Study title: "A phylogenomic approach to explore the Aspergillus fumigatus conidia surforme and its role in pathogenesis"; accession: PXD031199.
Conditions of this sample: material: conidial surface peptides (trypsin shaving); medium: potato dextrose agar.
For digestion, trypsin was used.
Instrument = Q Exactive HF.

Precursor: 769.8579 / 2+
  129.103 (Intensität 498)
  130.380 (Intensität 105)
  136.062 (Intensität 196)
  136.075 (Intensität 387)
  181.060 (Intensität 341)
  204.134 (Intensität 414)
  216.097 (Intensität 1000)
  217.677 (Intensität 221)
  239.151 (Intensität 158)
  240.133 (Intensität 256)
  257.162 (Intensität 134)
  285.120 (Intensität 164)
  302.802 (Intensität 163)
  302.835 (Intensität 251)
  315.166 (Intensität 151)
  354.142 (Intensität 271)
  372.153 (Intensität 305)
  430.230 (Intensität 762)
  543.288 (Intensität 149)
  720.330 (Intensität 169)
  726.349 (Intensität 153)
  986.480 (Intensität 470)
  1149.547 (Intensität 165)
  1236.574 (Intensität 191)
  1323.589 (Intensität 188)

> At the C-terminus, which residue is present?
Lysine [K].

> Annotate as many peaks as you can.
129.10: y1-H2O, 136.08: imm Y, 204.13: y2, 216.10: b2, 257.16: internal QK, 285.12: b3-H2O, 315.17: y3-H2O, 372.15: b4-H2O, 430.23: y4, 726.35: y14(2+), 986.48: y10, 1149.55: y11, 1236.57: y12

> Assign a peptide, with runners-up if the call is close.
SQSSYGGGEQKPEGK
Match confidence: 99%
Runners-up: none

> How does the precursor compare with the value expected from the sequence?
The theoretical value, m/z 769.8577, yields a relative error of +0.2 ppm.